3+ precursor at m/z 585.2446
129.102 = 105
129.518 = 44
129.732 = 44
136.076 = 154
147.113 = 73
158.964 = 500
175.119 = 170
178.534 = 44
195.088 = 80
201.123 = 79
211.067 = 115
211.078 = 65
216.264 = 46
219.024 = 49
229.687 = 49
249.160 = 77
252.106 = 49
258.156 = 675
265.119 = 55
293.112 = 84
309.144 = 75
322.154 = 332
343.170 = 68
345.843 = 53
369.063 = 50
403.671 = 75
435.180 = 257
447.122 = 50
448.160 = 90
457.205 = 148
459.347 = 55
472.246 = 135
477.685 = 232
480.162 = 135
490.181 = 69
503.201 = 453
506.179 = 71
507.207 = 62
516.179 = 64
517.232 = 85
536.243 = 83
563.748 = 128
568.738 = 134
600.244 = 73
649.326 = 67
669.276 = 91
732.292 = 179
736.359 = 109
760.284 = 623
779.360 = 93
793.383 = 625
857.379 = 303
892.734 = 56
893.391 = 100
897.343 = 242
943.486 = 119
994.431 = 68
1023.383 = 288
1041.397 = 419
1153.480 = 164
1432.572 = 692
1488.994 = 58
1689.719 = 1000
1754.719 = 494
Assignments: y1 +R at 175.119; y2 +M[Oxidation] at 322.154; y7 at 857.379; y8 +H at 994.431; b3 +RGE at 343.170; b4 +C[Carbamidomethyl] at 503.201; b4++ at 252.106; b6 +PC[Carbamidomethyl] at 760.284; b7 +H at 897.343; b8++ +G at 477.685; b9 +S at 1041.397; b12 +IYD at 1432.572; y2-CH4SO at 258.156; y4-CH4SO at 536.243; y5-CH4SO at 649.326; y6-CH4SO at 736.359; y7-CH4SO at 793.383; b9-H2O at 1023.383; b10-H2O++ at 568.738; a6 at 732.292; Y immonium at 136.076
Peptide matches:
1. RGEC[Carbamidomethyl]PC[Carbamidomethyl]HGSIYDM[Oxidation]R	99%
Formula: C69H108N24O24S3
Calculated monoisotopic mass: 1752.7130 Da
Matched intensity: 53%
Bond coverage: 8 of 13
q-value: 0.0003
Precursor neutral mass: 1752.712 Da

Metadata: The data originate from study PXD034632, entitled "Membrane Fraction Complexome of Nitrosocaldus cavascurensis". The sample was obtained from Candidatus Nitrosocaldus cavascurensis. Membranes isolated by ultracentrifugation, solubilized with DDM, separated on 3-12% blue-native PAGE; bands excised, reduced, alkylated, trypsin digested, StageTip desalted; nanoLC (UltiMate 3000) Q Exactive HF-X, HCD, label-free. Recorded for this sample: material: cell membrane fraction; medium: freshwater medium with 1 mM ammonium chloride and 1 mM pyruvate; setting: bioreactor batch culture at 68 °C, pH 7.0; extract: n-dodecyl-beta-D-maltoside solubilized membrane proteins, blue-native PAGE gel bands. The proteins had been digested by trypsin. Fragments with a clear isotope pattern were recalculated as singly charged ions.